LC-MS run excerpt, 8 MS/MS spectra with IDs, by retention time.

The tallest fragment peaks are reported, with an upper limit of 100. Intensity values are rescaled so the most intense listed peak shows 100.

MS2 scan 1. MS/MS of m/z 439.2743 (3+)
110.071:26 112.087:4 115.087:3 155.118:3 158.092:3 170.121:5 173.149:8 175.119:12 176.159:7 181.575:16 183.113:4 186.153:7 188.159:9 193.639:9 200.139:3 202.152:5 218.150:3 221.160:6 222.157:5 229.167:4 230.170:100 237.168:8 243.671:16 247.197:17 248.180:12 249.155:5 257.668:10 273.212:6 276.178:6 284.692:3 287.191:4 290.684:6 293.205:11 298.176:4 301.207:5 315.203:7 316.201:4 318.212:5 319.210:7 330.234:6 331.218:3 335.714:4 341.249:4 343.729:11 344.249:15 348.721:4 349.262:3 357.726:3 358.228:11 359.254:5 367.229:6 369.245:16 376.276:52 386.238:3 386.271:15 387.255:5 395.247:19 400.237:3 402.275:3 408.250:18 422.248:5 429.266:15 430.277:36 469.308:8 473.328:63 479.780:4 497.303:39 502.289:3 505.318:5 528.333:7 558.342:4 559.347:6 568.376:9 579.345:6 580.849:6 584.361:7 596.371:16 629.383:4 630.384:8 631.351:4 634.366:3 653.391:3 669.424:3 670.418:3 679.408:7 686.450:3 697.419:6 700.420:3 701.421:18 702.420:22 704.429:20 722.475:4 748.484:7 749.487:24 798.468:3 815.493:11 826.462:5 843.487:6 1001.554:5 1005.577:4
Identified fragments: 112.087 (Imm-R-NH3) | 193.639 (b1++) | 230.170 (whole tag) | 237.168 (y2++) | 249.155 (b2-NH3++) | 257.668 (b2++) | 348.721 (b4-H2O++) | 357.726 (b4++) | 376.276 (y1) | 386.271 (b1) | 422.248 (b5++) | 473.328 (y2) | 497.303 (b2-NH3) | 584.361 (y3-H2O) | 596.371 (b3-NH3) | 697.419 (b4-NH3) | 815.493 (a5) | 826.462 (b5-NH3) | 843.487 (b5)
Best candidate: (tmt)-RQVTEPK(tmt)
Match probability: 99%
Modified residues: a TMT 6/10/11-plex tag on the N-terminus and a TMT 6/10/11-plex tag on K7 | Explained intensity: 37% | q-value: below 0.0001 | Protein match: Ras association (RalGDS/AF-6) and pleckstrin homology domains 1 (Raph1, F2Z3U3)

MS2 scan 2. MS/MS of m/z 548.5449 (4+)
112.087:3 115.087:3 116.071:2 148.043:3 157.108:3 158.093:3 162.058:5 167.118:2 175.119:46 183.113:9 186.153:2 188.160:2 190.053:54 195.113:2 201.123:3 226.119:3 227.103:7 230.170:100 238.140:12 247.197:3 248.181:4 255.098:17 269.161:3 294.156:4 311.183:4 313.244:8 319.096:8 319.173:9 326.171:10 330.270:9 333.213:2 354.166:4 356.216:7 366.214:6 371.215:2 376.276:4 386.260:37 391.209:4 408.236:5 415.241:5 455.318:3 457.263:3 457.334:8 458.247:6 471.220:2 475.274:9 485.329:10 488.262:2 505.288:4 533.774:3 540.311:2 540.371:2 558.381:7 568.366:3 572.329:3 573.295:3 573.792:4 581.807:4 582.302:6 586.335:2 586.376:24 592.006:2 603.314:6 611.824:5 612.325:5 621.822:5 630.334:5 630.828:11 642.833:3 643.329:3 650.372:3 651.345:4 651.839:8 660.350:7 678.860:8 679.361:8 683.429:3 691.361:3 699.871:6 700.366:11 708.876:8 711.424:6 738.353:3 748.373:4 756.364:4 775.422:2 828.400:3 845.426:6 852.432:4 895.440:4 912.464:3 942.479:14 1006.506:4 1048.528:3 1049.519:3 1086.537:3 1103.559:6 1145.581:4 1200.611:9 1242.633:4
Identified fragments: 112.087 (Imm-R-NH3) | 157.108 (y1-H2O) | 158.093 (y1-NH3) | 162.058 (a1) | 175.119 (y1) | 190.053 (b1) | 230.170 (whole tag) | 238.140 (y4++) | 255.098 (b2-CH4SO) | 311.183 (internal-PGR) | 319.096 (b2) | 354.166 (b3-CH4SO) | 371.215 (y3-NH3) | 408.236 (internal-PPGR) | 457.263 (y4-H2O) | 458.247 (y4-NH3) | 475.274 (y4) | 505.288 (internal-PPPGR) | 568.366 (internal-EVK(tmt)-H2O) | 586.376 (internal-EVK(tmt)) | 592.006 (y14+++) | 603.314 (y11-NH3++) | 611.824 (y11++) | 612.325 (y11++ iso1) | 651.345 (y12-H2O++) | 651.839 (y12-NH3++) | 660.350 (y12++) | 683.429 (internal-EVK(tmt)P) | 699.871 (y13-H2O++) | 700.366 (y13-NH3++) | 708.876 (y13++) | 711.424 (b4-CH4SO) | 775.422 (b4) | 895.440 (y8-NH3) | 912.464 (y8)
Best candidate: (ac)-M(ox)EVK(tmt)PPPGRPQPDSGRR
Match probability: 99%
Modified residues: acetylation on the N-terminus, oxidation on M1 and a TMT 6/10/11-plex tag on K4 | Explained intensity: 54% | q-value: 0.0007 | Protein match: Heterogeneous nuclear ribonucleoprotein A3 (Hnrnpa3, Q8BG05)

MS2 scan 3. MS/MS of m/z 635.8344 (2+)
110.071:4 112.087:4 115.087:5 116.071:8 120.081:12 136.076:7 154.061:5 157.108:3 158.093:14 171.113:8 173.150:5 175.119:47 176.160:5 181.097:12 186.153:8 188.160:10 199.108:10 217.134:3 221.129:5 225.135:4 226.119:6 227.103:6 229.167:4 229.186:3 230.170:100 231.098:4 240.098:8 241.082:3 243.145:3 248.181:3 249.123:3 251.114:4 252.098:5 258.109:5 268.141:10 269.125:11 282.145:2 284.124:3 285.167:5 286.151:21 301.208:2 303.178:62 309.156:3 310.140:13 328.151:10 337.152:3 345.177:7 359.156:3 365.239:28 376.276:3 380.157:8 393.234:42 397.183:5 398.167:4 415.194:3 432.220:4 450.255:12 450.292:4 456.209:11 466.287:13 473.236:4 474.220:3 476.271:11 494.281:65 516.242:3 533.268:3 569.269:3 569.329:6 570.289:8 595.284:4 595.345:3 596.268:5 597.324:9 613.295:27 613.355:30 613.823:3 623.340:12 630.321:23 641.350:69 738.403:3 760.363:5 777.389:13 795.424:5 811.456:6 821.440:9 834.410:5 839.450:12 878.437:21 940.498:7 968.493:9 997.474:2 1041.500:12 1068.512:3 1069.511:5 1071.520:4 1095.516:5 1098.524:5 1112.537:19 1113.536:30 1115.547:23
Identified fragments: 112.087 (Imm-R-NH3) | 120.081 (Imm-F) | 136.076 (Imm-Y) | 157.108 (y1-H2O) | 158.093 (y1-NH3) | 171.113 (internal-PT-CO) | 175.119 (y1) | 181.097 (internal-PT-H2O) | 199.108 (internal-PT) | 221.129 (internal-TF-CO) | 230.170 (whole tag) | 231.098 (internal-TE) | 240.098 (internal-EQ-H2O) | 249.123 (internal-TF) | 258.109 (internal-EQ) | 285.167 (y2-H2O) | 286.151 (y2-NH3) | 303.178 (y2) | 310.140 (internal-PTE-H2O) | 328.151 (internal-PTE) | 359.156 (internal-TEQ) | 365.239 (a1) | 393.234 (b1) | 415.194 (y3-NH3) | 432.220 (y3) | 456.209 (internal-PTEQ) | 466.287 (a2) | 476.271 (b2-H2O) | 494.281 (b2) | 516.242 (y4-NH3) | 533.268 (y4) | 613.295 (y5-NH3) | 613.355 (a3) | 623.340 (b3-H2O) | 630.321 (y5) | 641.350 (b3) | 738.403 (b4) | 760.363 (y6-NH3) | 777.389 (y6) | 811.456 (a5) | 821.440 (b5-H2O) | 839.450 (b5) | 878.437 (y7) | 940.498 (a6) | 968.493 (b6)
Best candidate: (tmt)-YTFPTEQR
Match probability: 99%
Modified residues: a TMT 6/10/11-plex tag on the N-terminus | Explained intensity: 70% | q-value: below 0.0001

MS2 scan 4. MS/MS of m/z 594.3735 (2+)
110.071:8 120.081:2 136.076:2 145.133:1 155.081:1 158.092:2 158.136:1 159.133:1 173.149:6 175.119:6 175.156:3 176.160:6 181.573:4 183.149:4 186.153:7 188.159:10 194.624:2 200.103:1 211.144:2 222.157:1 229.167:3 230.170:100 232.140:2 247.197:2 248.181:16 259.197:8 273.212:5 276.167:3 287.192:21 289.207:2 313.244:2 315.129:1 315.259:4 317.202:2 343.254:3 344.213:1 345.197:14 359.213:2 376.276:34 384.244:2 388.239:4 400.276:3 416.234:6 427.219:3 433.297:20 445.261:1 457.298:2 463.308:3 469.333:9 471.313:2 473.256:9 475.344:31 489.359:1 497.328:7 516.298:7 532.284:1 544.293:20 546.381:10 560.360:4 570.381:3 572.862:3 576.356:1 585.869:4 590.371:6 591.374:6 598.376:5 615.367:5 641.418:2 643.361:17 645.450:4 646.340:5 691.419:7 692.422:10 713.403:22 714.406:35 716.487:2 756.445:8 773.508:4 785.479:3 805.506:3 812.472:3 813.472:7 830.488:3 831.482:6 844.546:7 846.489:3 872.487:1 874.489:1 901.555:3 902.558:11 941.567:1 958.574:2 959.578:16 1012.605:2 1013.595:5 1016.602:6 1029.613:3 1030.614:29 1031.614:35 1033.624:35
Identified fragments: 230.170 (whole tag) | 259.197 (a1) | 287.192 (b1) | 376.276 (y1) | 384.244 (b2) | 427.219 (internal-PLTD) | 469.333 (a3) | 475.344 (y2) | 497.328 (b3) | 570.381 (a4) | 590.371 (y3) | 598.376 (b4) | 691.419 (y4) | 713.403 (b5) | 812.472 (b6) | 901.555 (y6)
Best candidate: (tmt)-GPLTDVK(tmt)
Match probability: 95%
Modified residues: a TMT 6/10/11-plex tag on the N-terminus and a TMT 6/10/11-plex tag on K7 | Explained intensity: 34% | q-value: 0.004 | Protein match: MICOS complex subunit Mic25 (Chchd6, Q91VN4)

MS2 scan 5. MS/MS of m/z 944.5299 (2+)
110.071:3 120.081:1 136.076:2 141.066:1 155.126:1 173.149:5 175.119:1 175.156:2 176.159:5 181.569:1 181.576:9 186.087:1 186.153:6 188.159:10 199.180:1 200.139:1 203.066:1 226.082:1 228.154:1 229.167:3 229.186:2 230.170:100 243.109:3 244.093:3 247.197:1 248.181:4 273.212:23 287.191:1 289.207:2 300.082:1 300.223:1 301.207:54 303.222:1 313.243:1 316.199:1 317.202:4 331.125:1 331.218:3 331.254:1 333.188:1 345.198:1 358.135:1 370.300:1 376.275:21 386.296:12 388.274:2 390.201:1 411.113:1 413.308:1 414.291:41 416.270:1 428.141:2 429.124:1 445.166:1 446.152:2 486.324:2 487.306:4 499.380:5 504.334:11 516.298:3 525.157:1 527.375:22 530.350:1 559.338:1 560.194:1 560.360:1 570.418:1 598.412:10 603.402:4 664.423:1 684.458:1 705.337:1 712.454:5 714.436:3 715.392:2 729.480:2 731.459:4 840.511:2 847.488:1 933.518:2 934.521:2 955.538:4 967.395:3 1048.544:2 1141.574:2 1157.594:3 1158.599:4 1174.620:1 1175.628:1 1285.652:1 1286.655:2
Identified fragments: 186.087 (internal-AN) | 203.066 (internal-DS) | 230.170 (whole tag) | 243.109 (internal-NQ) | 244.093 (internal-QD) | 273.212 (a1) | 301.207 (b1) | 331.125 (internal-QDS) | 358.135 (internal-NQD) | 376.275 (y1) | 386.296 (a2) | 414.291 (b2) | 445.166 (internal-NQDS) | 446.152 (internal-QDSD) | 486.324 (y2-H2O) | 487.306 (y2-NH3) | 499.380 (a3) | 504.334 (y2) | 527.375 (b3) | 570.418 (a4) | 598.412 (b4) | 603.402 (y3) | 684.458 (a5) | 712.454 (b5) | 714.436 (y4-NH3) | 731.459 (y4) | 840.511 (b6) | 933.518 (y6) | 955.538 (b7) | 1048.544 (y7) | 1157.594 (b9) | 1158.599 (y8-H2O) | 1285.652 (b10)
Best candidate: (tmt)-ALLANQDSDQVQK(tmt)
Match probability: 99%
Modified residues: a TMT 6/10/11-plex tag on the N-terminus and a TMT 6/10/11-plex tag on K13 | Explained intensity: 74% | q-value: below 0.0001 | Protein match: Serine--tRNA ligase, mitochondrial (Sars2, Q9JJL8)

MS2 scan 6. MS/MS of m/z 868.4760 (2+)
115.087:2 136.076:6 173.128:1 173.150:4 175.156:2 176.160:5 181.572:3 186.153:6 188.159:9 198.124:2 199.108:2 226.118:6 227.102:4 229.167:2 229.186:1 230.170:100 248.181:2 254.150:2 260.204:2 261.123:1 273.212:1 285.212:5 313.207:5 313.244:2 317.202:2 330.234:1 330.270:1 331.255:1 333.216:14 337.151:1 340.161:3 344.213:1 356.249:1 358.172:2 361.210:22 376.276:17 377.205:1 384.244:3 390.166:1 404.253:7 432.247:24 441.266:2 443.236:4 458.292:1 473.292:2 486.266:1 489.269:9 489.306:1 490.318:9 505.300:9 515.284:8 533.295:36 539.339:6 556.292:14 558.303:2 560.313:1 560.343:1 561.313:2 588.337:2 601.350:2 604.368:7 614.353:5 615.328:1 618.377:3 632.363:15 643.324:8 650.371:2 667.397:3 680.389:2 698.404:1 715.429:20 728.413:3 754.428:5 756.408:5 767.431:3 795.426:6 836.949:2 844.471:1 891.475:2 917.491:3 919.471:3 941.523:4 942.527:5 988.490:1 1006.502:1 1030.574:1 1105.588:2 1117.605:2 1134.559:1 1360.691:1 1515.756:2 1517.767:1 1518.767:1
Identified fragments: 136.076 (Imm-Y) | 198.124 (internal-PQ-CO) | 199.108 (internal-PE-CO) | 226.118 (internal-PQ) | 227.102 (internal-PE) | 230.170 (whole tag) | 261.123 (internal-YP) | 333.216 (a1) | 340.161 (internal-PQN) | 361.210 (b1) | 376.276 (y1) | 390.166 (internal-YPE) | 404.253 (a2) | 432.247 (b2) | 473.292 (y2-NH3) | 490.318 (y2) | 505.300 (a3) | 515.284 (b3-H2O) | 533.295 (b3) | 601.350 (y3-NH3) | 604.368 (a4) | 614.353 (b4-H2O) | 618.377 (y3) | 632.363 (b4) | 698.404 (y4-NH3) | 715.429 (y4) | 767.431 (a5) | 795.426 (b5) | 844.471 (y5) | 941.523 (y6)
Best candidate: (tmt)-MATVYPEPQNK(tmt)
Match probability: 99%
Modified residues: a TMT 6/10/11-plex tag on the N-terminus and a TMT 6/10/11-plex tag on K11 | Explained intensity: 66% | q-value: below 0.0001 | Protein match: NADP-dependent malic enzyme (Me1, P06801)

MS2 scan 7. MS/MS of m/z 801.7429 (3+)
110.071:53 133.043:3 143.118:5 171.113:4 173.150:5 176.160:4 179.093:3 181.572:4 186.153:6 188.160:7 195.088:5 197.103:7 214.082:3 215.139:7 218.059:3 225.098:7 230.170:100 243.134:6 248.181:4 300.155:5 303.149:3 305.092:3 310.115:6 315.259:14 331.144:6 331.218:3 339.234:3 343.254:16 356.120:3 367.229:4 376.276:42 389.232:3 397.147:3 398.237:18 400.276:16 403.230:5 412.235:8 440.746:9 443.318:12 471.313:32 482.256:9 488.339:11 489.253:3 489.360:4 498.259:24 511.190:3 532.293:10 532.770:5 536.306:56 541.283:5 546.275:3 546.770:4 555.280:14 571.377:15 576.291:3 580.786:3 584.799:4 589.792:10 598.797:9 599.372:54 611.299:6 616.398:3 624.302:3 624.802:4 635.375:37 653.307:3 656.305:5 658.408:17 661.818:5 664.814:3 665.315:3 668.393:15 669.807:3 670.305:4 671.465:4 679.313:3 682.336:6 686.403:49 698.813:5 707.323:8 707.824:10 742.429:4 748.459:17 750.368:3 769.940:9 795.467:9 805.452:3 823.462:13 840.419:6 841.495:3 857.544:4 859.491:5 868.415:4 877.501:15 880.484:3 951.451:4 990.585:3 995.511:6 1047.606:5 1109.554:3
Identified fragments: 110.071 (Imm-H) | 133.043 (Imm-C(cam)) | 143.118 (internal-GI-CO) | 171.113 (internal-GI) | 195.088 (internal-HG) | 197.103 (internal-SH-CO) | 215.139 (internal-IE-CO) | 218.059 (internal-C(cam)G) | 225.098 (internal-SH) | 230.170 (whole tag) | 243.134 (internal-IE) | 300.155 (internal-GIE) | 305.092 (internal-SC(cam)G) | 310.115 (internal-HGD) | 315.259 (a1) | 331.144 (internal-C(cam)GI) | 343.254 (b1) | 376.276 (y1) | 397.147 (internal-SHGD) | 400.276 (b2) | 403.230 (b6-H2O++) | 412.235 (b6++) | 440.746 (b7++) | 443.318 (a3) | 471.313 (b3) | 489.253 (b8-H2O++) | 498.259 (b8++) | 536.306 (y2) | 546.275 (b9-H2O++) | 546.770 (b9-NH3++) | 555.280 (b9++) | 571.377 (a4) | 589.792 (b10-H2O++) | 598.797 (b10++) | 599.372 (b4) | 635.375 (y3) | 658.408 (a5) | 668.393 (b5-H2O) | 669.807 (b11-H2O++) | 670.305 (b11-H2O++ iso1) | 686.403 (b5) | 698.813 (b12-NH3++) | 707.323 (b12++) | 707.824 (b12++ iso1) | 748.459 (y4) | 795.467 (a6) | 805.452 (b6-H2O) | 823.462 (b6) | 859.491 (y5-H2O) | 877.501 (y5) | 880.484 (b7) | 990.585 (y6) | 995.511 (b8) | 1047.606 (y7) | 1109.554 (b9)
Best candidate: (tmt)-IGAQSHGDNSC(cam)GIEIVC(cam)K(tmt)
Match probability: 99%
Modified residues: a TMT 6/10/11-plex tag on the N-terminus, carbamidomethylation on C11, carbamidomethylation on C17 and a TMT 6/10/11-plex tag on K18 | Explained intensity: 79% | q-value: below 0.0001 | Protein match: Phosphatidylinositol-3-phosphate phosphatase MTMR1 (Mtmr1, Q9Z2C4)

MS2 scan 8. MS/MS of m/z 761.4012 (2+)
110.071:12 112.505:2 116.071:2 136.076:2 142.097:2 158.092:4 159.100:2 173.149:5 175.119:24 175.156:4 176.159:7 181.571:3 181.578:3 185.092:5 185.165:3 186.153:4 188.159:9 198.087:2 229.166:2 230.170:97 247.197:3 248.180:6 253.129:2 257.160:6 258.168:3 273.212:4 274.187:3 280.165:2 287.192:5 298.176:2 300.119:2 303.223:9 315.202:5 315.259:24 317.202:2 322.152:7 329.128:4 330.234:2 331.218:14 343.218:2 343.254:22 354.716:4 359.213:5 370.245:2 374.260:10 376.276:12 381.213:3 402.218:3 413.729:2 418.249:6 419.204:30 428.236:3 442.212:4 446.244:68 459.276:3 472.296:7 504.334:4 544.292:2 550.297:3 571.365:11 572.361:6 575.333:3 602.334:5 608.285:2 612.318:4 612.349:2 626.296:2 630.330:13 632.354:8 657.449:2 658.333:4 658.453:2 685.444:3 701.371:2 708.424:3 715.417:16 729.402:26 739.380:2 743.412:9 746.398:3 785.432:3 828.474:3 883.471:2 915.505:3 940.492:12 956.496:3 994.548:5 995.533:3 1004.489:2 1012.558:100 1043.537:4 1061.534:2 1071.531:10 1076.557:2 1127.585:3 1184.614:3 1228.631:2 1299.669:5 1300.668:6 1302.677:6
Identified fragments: 158.092 (y1-NH3) | 175.119 (y1) | 230.170 (whole tag) | 257.160 (y2-NH3) | 274.187 (y2) | 280.165 (internal-PSI-H2O) | 298.176 (internal-PSI) | 300.119 (internal-DPS) | 303.223 (a1) | 331.218 (b1) | 370.245 (y3-NH3) | 418.249 (a2) | 428.236 (b2-H2O) | 446.244 (b2) | 575.333 (y5) | 602.334 (a4) | 612.318 (b4-H2O) | 630.330 (b4) | 632.354 (y6) | 715.417 (a5) | 729.402 (precursor-CH4SO++) | 743.412 (b5) | 828.474 (y8-CH4SO) | 883.471 (b7-CH4SO) | 915.505 (y9-CH4SO) | 940.492 (b8-CH4SO) | 1004.489 (b8) | 1012.558 (y10-CH4SO) | 1071.531 (b9-CH4SO) | 1076.557 (y10) | 1127.585 (y11-CH4SO) | 1184.614 (b10-CH4SO)
Best candidate: (tmt)-TDPSIM(ox)GGMIVR
Match probability: 99%
Modified residues: a TMT 6/10/11-plex tag on the N-terminus and oxidation on M6 | Explained intensity: 58% | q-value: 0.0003 | Protein match: ATP synthase peripheral stalk subunit OSCP, mitochondrial (Atp5po, Q9DB20)

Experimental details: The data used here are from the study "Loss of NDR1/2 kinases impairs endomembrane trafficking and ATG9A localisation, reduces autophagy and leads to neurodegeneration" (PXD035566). Species of origin: Mus musculus. Sample conditions: strain: C57BL/6J background; material: hippocampus; time: postnatal day 20; extract: total proteome (phospho-enrichment flow-through), high-pH reversed-phase fraction; tmt mix: 5 control and 5 Ndr1/2 double knockout hippocampi; fraction: high-pH fraction 4. The proteins were cleaved with trypsin. Recorded with HCD fragmentation (instrument: Orbitrap Eclipse).